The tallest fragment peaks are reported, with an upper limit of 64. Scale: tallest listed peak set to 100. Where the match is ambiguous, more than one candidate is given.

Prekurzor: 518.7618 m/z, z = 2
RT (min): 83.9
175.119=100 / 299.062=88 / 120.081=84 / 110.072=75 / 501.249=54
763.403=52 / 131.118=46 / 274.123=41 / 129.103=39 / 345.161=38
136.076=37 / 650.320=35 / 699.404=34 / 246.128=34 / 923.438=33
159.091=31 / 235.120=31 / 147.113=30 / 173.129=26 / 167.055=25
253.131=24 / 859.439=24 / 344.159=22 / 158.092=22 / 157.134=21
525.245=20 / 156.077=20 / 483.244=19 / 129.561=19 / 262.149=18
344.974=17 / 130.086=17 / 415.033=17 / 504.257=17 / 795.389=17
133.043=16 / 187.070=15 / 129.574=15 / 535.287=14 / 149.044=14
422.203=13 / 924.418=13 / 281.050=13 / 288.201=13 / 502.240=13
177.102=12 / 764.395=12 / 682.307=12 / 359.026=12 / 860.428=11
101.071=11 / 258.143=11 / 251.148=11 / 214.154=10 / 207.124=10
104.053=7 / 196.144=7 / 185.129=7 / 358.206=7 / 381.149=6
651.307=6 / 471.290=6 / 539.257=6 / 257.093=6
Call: IC[Carbamidomethyl]LDIM[Oxidation]QK
Conf.: 0.99
Modified residues: carbamidomethylation on C2 and oxidation on M6
Formula: C43H77N11O14S2
Theoretical neutral mass: 1035.5093 Da
Bonds covered: 6 of 7
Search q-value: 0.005
Protein match: Vigilin (HDLBP, P81021)
Species: Gallus gallus
Observed mass: 1035.509 Da
Annotation: y1 = 147.11; y3 = 422.20; y4 = 535.29; y5 = 650.32; y6 = 763.40; y7 = 923.44; b2 = 274.12; b4 = 502.24; y1-H2O = 129.10; y1-NH3 = 130.09; y2-NH3 = 258.14; y3-CH4SO = 358.21; y4-CH4SO = 471.29; y6-CH4SO = 699.40; y7-CH4SO = 859.44; a2 = 246.13; imm(Q) = 101.07; imm(M) = 104.05; imm(C(cam)) = 133.04

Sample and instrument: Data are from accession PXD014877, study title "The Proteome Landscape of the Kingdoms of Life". Proteins were digested with trypsin. Run on Q Exactive, fragmented with HCD.